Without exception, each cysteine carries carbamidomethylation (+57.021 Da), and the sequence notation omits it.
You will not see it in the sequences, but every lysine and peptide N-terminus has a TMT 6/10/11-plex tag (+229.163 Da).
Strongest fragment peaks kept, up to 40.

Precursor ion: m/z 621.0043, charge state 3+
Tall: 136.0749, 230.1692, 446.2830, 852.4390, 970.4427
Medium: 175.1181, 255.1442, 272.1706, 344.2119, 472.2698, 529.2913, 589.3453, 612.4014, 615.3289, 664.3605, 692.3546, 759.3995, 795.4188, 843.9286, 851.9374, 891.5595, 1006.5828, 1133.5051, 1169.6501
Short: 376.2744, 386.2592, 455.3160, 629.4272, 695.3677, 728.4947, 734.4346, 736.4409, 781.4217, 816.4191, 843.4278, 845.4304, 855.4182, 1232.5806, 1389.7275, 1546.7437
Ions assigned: y1 at 175.1181, y2 at 272.1706, y3 at 629.4272, y4 at 728.4947, y5 at 891.5595, y5^2+ at 446.2830, y6 at 1006.5828, y7 at 1169.6501, y9 at 1389.7275, y9^2+ at 695.3677, y10^2+ at 759.3995, b1 at 344.2119, b2 at 472.2698, b3 at 529.2913, b4 at 692.3546, b5 at 855.4182, b6 at 970.4427, b7 at 1133.5051, b8 at 1232.5806, b9^2+ at 795.4188, y2-17 at 255.1442, y3-17 at 612.4014, a4 at 664.3605, prec-17^3+ at 615.3289, internal KP at 455.3160, immonium Y at 136.0749, tag ion at 230.1692
Likeliest peptide: NQGYYDYVKPR [confident, 99%]
PTMs: only the fixed ones; Monoisotopic mass: 1859.9936 Da; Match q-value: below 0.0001; Species: Felis catus; Observed mass: 1859.991 Da; Residues whose order the peaks leave open: none

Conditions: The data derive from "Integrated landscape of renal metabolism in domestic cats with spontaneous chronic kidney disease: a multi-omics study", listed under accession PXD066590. The biological material was derived from Felis catus. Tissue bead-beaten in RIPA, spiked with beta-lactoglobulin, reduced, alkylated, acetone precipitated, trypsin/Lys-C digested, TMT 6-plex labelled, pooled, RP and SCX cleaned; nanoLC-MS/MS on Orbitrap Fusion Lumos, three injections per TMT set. Sample details: material: kidney cortex. Proteins were proteolysed with trypsin. Mass spectrometer: Orbitrap Fusion Lumos.